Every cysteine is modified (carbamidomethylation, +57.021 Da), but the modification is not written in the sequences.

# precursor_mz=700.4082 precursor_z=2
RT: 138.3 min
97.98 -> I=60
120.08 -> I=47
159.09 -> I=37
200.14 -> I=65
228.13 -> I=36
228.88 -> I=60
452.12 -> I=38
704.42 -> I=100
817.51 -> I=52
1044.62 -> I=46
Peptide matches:
- NLQNLLILTAMR (prob. 90%)
Elemental formula: C61H110N18O17S
Calculated monoisotopic mass: 1398.8017 Da
Bonds covered: 4 of 11
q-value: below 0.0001
Protein's organism: Caenorhabditis elegans
Neutral mass: 1398.802 Da
Stretches of unproven order: N1-L2, N4-L5, I7-R12
Ion assignments:
- 200.14: a2
- 228.13: b2
- 704.42: y6
- 817.51: y7
- 1044.62: y9

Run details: The sample comes from Caenorhabditis elegans. Sample conditions: material: whole animals, neuronal proteins labelled by TurboID; genotype: pan-neuronal pkc-1(A160E) gain of function; pan-neuronal TurboID; time: young adult; extract: streptavidin-enriched proteins, total peptides. Digestion enzyme: trypsin. Spectra from Q Exactive HF, fragmentation method HCD.